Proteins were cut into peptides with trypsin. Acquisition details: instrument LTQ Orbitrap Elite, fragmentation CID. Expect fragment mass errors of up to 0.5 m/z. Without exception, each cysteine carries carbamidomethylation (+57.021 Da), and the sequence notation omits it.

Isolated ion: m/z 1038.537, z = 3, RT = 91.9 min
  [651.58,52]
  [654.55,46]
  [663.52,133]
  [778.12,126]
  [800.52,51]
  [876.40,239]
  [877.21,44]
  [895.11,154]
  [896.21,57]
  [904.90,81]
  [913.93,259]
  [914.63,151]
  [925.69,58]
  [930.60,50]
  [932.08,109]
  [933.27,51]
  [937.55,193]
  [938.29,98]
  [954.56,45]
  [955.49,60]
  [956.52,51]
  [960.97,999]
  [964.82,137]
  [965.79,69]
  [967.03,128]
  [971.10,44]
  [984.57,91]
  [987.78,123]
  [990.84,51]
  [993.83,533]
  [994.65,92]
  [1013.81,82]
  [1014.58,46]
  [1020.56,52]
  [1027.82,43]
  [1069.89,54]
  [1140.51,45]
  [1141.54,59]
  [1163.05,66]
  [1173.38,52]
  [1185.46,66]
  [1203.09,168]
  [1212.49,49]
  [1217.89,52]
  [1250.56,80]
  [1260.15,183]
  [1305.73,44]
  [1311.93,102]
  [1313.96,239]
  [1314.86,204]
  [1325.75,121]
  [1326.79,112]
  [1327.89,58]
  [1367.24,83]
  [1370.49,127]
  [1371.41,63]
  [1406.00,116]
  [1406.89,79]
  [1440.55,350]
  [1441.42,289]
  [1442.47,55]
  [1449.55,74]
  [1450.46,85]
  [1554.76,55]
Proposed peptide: ERIGGITLDADLAPGEYRPLTEEEIASVV
Match probability: 90%
Elemental formula: C136H221N35O48
Explained intensity: 30%
Backbone bonds with an ion: 7 of 28
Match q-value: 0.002
Precursor neutral mass: 3112.589 Da
Order taken from the database: E1-D9, A10-D11, P14-R18, P19-E24, A26-V29
Peak assignments: 895.11 = y(16)^2, 930.60 = y(17)^2, 955.49 = b(9), 1141.54 = b(11), 1325.75 = b(13), 663.52 = b(13)^2, 964.82 = b(18)^2, 1313.96 = b(24)^2, 876.40 = b(24)^3, 1370.49 = b(25)^2, 913.93 = b(25)^3, 1440.55 = b(27)-H2O^2, 937.55 = b(9)-H2O or b(26)^3, 1406.00 = b(26)^2 or y(27)-H2O^2, 1326.79 = b(13) iso1